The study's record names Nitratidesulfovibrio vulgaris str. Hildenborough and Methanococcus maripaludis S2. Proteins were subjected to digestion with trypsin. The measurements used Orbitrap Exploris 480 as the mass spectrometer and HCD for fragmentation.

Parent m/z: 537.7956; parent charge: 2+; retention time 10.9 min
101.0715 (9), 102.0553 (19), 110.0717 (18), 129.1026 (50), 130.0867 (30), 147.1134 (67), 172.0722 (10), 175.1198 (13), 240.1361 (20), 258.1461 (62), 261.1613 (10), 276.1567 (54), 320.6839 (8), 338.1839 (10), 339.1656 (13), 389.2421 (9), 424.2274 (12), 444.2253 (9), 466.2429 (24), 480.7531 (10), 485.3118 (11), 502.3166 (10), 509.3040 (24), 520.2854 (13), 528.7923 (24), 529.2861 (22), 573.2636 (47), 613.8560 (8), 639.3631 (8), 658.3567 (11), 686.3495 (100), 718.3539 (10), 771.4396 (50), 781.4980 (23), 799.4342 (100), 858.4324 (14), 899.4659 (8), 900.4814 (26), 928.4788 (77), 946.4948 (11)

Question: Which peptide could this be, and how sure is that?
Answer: RTGEELIEK
P(correct): 99%

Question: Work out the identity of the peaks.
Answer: 147.11: y1, 276.16: y2, 389.24: y3, 444.23: b4, 573.26: b5, 686.35: b6, 799.43: b7, 928.48: b8, 129.10: y1-H2O, 130.09: y1-NH3, 258.15: y2-H2O, 658.36: a6, 771.44: a7, 900.48: a8, 528.79: parent-H2O^2, 529.29: parent-NH3^2, 102.06: immonium E

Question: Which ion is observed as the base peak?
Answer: m/z 799.4342 is assigned as b7, that is, the first 7 residues (RTGEELI), charge 1+.

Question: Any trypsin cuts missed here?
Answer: It contains 1, located after R1.

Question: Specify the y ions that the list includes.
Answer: y1, y2 and y3.